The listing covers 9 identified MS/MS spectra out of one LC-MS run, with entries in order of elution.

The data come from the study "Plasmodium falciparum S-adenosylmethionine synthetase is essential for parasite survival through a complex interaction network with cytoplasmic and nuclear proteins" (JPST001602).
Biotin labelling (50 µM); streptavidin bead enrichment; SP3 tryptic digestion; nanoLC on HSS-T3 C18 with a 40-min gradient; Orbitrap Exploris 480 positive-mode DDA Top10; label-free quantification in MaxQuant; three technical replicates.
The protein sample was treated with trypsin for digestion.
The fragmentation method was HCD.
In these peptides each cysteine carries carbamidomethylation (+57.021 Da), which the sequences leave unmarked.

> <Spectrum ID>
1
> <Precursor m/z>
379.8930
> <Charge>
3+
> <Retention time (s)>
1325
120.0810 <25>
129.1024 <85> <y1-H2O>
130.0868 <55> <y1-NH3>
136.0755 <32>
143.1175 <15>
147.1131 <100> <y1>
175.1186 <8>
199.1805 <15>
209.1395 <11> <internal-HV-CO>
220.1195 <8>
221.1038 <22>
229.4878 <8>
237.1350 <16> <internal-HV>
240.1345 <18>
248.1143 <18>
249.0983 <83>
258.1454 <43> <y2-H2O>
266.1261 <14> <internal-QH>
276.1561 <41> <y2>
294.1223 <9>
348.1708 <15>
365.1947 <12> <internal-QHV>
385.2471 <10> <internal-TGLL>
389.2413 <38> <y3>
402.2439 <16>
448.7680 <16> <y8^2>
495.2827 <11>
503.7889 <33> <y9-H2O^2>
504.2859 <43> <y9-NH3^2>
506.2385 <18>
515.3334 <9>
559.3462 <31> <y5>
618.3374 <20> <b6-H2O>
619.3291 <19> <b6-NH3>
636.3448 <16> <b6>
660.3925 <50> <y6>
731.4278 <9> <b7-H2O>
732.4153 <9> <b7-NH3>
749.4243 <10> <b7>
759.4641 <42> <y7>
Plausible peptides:
1. IQHVTGLLEK [99%]
Elemental formula: C51H88N14O15
Error: +1.6 ppm
Explained intensity: 69%
Bond coverage: 8 of 9

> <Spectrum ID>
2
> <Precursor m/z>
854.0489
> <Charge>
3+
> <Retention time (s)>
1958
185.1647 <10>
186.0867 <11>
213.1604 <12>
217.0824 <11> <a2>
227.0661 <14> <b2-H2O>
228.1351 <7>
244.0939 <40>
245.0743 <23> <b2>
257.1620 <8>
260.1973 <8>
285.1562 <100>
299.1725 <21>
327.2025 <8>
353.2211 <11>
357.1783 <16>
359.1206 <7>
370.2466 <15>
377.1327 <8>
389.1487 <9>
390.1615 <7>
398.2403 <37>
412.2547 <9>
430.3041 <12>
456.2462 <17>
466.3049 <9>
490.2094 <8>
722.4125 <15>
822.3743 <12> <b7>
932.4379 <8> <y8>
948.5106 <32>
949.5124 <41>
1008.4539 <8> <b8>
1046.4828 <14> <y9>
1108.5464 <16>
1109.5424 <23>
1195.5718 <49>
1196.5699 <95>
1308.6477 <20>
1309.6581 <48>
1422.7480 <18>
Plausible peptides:
1. EDHVNLNWYDDLNDDDNNIVK [90%]
Elemental formula: C109H158N30O42
Error: +3.9 ppm
Explained intensity: 11%
Bond coverage: 5 of 20
Likely co-fragmented peptide: VGQLISCPEYEGLIK/2 at m/z 853.45, with y2 at 260.1973, b3 at 285.1562, b4 at 398.2403, y4 at 430.3041, y6 at 722.4125, y8 at 948.5106, y10 at 1195.5718, y11 at 1308.6477

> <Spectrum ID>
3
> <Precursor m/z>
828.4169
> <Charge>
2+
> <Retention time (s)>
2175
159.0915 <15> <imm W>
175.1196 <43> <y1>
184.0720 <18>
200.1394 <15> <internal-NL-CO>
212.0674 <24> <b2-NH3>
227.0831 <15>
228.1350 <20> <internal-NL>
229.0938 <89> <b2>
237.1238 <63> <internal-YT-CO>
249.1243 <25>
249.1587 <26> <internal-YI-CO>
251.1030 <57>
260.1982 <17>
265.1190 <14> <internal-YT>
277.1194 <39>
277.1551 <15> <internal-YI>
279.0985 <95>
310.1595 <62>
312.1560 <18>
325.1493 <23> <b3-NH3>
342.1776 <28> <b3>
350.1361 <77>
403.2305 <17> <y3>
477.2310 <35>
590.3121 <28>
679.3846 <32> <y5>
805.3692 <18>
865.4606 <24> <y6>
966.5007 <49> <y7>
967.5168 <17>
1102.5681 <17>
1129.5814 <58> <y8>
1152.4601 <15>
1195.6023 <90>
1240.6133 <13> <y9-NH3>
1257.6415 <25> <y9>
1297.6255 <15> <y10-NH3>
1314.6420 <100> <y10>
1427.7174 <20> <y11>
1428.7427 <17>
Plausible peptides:
1. NNLGQYTWYIIDR [99%]
Elemental formula: C76H110N20O22
Error: +5.4 ppm
Explained intensity: 53%
Bond coverage: 9 of 12

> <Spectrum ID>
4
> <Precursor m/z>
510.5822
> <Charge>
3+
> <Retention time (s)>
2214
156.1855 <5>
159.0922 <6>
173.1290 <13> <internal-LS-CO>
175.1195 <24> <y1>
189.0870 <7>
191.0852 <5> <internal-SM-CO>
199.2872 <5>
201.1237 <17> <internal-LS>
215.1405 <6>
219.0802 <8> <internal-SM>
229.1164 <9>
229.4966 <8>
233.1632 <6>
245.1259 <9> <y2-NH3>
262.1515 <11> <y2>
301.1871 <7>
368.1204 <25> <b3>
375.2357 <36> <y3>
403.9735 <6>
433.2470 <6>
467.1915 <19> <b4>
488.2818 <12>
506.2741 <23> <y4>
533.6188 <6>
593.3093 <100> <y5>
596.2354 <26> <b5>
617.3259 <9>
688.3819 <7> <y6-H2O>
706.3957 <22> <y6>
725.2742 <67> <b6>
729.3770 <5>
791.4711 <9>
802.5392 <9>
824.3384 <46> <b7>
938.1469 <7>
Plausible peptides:
1. DDHVEEVLSMLSR [99%]
Elemental formula: C63H104N18O24S
Error: +3.7 ppm
Explained intensity: 78%
Bond coverage: 10 of 12

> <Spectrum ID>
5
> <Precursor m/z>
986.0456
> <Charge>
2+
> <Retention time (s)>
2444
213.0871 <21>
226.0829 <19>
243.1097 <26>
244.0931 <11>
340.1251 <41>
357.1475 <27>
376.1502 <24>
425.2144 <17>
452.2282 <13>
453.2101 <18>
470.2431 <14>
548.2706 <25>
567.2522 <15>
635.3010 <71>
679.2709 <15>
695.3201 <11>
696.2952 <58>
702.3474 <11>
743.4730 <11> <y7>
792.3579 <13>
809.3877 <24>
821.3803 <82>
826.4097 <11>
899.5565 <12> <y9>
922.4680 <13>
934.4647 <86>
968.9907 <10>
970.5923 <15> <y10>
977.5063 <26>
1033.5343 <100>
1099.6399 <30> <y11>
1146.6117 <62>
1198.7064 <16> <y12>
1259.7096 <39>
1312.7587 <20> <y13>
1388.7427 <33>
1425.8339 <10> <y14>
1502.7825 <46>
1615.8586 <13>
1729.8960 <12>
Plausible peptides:
1. VAPDYLNVEAGVGEALILK [90%]
Elemental formula: C90H147N21O28
Error: +2.1 ppm
Explained intensity: 10%
Bond coverage: 7 of 18
Likely co-fragmented peptide: QNNLNELIVLWSGNTEK/2 at m/z 986.51, with b2 at 243.1097, y5 at 548.2706, y6 at 635.3010, y7 at 821.3803, b7 at 826.4097, y8 at 934.4647, y9 at 1033.5343, y10 at 1146.6117, y11 at 1259.7096, y12 at 1388.7427, y13 at 1502.7825

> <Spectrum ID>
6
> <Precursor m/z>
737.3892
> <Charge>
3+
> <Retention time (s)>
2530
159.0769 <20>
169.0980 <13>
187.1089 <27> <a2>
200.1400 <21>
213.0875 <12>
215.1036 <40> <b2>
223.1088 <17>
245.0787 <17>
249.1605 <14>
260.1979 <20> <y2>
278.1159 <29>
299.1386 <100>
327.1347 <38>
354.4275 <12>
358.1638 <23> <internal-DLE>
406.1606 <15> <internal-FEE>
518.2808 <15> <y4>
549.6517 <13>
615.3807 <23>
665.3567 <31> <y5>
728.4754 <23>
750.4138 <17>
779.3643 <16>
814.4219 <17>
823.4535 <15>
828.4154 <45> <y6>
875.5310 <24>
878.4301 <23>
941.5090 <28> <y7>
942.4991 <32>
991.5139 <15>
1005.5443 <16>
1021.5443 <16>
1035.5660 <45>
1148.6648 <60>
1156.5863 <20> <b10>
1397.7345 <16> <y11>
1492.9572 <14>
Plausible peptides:
1. VDLEIDKVDELLYFEEIK [90%]
Elemental formula: C102H160N20O34
Error: +2.3 ppm
Explained intensity: 30%
Bond coverage: 8 of 17

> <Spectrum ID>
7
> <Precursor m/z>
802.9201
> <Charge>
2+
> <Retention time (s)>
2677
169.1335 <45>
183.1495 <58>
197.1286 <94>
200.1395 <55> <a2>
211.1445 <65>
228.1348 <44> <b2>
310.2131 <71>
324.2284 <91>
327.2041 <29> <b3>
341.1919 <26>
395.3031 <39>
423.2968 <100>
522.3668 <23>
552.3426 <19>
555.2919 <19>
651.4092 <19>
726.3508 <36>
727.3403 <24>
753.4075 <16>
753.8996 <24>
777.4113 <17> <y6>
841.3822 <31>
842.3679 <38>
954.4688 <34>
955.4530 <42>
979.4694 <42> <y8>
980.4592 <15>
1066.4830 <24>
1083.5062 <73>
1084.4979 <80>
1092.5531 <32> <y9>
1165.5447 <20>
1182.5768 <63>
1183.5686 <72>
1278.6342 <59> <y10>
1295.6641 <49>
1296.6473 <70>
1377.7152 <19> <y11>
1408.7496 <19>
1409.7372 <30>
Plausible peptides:
1. NIVWISDMILMNR [90%]
Elemental formula: C71H117N19O19S2
Error: +2.6 ppm
Explained intensity: 17%
Bond coverage: 5 of 12

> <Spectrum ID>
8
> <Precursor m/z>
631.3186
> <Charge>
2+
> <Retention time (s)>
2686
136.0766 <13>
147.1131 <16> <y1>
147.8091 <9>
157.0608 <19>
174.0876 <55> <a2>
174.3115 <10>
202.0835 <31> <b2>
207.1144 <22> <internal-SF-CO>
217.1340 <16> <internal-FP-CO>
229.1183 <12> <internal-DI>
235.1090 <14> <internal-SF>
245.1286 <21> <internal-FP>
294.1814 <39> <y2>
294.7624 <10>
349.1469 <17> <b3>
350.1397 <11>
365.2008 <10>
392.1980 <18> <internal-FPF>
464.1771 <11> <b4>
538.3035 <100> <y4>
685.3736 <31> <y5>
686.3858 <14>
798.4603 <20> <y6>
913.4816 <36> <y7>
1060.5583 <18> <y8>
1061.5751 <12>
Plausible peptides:
1. NSFDIFPFFK [99%]
Elemental formula: C64H84N12O15
Error: +3.8 ppm
Explained intensity: 82%
Bond coverage: 7 of 9

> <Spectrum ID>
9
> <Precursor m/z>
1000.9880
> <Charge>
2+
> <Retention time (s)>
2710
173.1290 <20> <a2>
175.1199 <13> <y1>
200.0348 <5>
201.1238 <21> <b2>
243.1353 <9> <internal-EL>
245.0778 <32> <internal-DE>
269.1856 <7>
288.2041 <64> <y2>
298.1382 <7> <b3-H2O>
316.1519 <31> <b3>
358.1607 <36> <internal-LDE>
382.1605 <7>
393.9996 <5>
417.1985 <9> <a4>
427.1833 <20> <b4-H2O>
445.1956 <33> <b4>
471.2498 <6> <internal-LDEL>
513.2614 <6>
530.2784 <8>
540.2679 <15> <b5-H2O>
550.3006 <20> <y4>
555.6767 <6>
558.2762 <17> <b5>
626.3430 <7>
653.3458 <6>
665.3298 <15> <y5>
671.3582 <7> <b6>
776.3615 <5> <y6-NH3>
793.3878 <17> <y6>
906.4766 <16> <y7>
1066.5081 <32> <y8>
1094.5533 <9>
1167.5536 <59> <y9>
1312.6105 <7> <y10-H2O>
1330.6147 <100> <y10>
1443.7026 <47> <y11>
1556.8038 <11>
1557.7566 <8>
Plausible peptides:
1. SLDELLYTCLQDFDLR [99%]
Elemental formula: C88H137N21O30S
Error: +2.7 ppm
Explained intensity: 89%
Bond coverage: 13 of 15